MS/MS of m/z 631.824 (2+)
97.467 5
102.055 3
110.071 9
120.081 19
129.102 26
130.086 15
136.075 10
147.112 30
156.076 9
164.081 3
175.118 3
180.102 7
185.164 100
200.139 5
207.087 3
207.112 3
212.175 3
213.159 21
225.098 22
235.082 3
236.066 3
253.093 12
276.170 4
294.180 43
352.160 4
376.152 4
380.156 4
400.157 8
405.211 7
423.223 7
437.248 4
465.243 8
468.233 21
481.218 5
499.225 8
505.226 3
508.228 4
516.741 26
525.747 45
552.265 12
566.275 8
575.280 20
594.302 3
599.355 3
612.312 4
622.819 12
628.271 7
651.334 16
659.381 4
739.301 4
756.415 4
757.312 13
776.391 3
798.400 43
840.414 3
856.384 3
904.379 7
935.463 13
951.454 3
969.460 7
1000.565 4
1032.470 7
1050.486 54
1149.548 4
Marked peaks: nothing assigned
Ranked matches: unassigned
Observed mass: 1261.633 Da

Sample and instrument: The biological source of the sample is Homo sapiens. Acquisition was done on Q Exactive.